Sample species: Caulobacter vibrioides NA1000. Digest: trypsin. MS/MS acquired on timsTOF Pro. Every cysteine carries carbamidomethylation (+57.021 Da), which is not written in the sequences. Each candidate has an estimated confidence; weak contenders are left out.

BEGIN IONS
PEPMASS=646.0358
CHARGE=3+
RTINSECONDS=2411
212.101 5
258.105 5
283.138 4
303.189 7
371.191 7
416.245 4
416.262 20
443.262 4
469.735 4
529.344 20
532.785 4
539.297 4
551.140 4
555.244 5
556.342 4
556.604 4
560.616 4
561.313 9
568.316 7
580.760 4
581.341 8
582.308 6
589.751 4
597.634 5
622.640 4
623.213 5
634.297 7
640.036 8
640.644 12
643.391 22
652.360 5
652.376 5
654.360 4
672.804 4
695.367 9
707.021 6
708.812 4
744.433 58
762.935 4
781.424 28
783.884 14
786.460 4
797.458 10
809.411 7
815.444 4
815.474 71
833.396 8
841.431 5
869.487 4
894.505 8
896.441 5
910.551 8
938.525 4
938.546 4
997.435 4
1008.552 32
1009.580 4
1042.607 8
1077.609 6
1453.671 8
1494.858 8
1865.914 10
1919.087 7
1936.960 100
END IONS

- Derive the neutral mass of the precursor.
  1935.086 Da, calculated as (m/z − 1.00728) × 3.

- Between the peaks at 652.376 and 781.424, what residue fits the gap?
  The gap comes to 129.048. The residue that fits is glutamate (E), residue mass 129.043.

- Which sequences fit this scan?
  AKPGGAVAELNLATNLIGAR [high, 99%]

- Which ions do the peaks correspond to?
  416.262 is y4; 529.344 is y5; 643.391 is y6; 744.433 is y7; 815.474 is y8; 1042.607 is y10; 581.341 is b7; 652.376 is b8; 781.424 is b9; 894.505 is b10; 1008.552 is b11; 561.313 is b12++; 797.458 is y8-H2O; 910.551 is y9-H2O; 695.367 is b15-H2O++; 640.036 is prec-H2O+++; 283.138 is int. PGGA; 371.191 is int. AVAE

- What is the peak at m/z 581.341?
  The annotation at m/z 581.341 is b7, which stands for the first 7 residues (AKPGGAV), charge 1+.

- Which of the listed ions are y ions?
  y4, y5, y6, y7, y8 and y10.